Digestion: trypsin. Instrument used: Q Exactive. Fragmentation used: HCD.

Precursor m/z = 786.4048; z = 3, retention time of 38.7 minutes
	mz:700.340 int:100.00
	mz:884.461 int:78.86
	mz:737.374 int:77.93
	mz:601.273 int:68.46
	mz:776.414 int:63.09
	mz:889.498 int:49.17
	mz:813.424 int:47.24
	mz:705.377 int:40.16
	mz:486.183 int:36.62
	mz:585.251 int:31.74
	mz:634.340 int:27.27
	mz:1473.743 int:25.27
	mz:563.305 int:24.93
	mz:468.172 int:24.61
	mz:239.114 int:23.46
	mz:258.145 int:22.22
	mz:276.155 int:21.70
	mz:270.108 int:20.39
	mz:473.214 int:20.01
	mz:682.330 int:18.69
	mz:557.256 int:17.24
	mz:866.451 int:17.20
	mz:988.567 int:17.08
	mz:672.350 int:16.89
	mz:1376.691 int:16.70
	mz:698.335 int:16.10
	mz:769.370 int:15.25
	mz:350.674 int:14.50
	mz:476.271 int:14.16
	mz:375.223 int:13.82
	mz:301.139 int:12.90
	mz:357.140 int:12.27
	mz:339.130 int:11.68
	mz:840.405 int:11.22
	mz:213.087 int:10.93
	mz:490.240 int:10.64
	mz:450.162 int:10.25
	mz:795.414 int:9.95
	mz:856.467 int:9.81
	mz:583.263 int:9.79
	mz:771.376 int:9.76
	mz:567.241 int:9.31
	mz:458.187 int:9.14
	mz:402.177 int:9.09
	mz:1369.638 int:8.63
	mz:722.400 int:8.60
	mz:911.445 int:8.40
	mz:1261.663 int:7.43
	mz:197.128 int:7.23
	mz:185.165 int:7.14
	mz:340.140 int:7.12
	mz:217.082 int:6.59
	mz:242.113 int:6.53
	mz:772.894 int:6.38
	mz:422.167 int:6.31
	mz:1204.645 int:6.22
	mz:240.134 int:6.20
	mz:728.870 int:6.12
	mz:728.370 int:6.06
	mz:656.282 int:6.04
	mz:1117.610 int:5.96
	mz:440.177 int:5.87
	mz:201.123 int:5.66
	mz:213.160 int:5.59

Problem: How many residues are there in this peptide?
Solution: A total of 23 residues.

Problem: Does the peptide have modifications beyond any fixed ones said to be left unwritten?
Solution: Affirmative: deamidation on N10.

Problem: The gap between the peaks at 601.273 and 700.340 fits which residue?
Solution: Subtraction gives 99.067, which matches the residue mass of valine (V) (99.068).

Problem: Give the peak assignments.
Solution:
| m/z | ion |
|---|---|
| 276.155 | y2 +EK |
| 375.223 | y3 +V |
| 476.271 | y4 +T |
| 563.305 | y5 +S |
| 634.340 | y6 +A |
| 705.377 | y7 +A |
| 776.414 | y8 +A |
| 889.498 | y9 +I |
| 988.567 | y10 +V |
| 1117.610 | y11 +E |
| 1204.645 | y12 +S |
| 1261.663 | y13 +G |
| 1376.691 | y14 +N(deam) |
| 1473.743 | y15 +P |
| 737.374 | y15++ |
| 772.894 | y16++ +A |
| 239.114 | b2 +HT |
| 402.177 | b3 +Y |
| 473.214 | b4 +A |
| 601.273 | b5 +Q |
| 301.139 | b5++ |
| 700.340 | b6 +V |
| 350.674 | b6++ |
| 813.424 | b7 +I |
| 884.461 | b8 +A |
| 1369.638 | b13 |
| 258.145 | y2-H2O |
| 728.370 | y15-H2O++ |
| 583.263 | b5-H2O |
| 682.330 | b6-H2O |
| 795.414 | b7-H2O |
| 866.451 | b8-H2O |
| 672.350 | a6 |
| 856.467 | a8 |
| 185.165 | int VI-CO |
| 201.123 | int TV |
| 213.087 | int PN(deam) |
| 213.160 | int VI |
| 217.082 | int SE |
| 270.108 | int PN(deam)G |
| 357.140 | int PN(deam)GS |
| 486.183 | int PN(deam)GSE |
| 585.251 | int PN(deam)GSEV |
| 728.870 | y15-H2O++ 13C |

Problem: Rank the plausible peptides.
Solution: HTYAQVIAPN(deam)GSEVIAAASTVEK
Confidence: 99%
Close rivals: none found

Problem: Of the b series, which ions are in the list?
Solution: b2, b3, b4, b5, b6, b7, b8 and b13.

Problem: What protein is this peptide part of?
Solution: Large ribosomal subunit protein uL18 (rplR, B6EPU1), residues 34 to 56.

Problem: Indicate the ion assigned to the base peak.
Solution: The ion observed at m/z 700.340 is b6. It represents the first 6 residues (HTYAQV), charge 1+.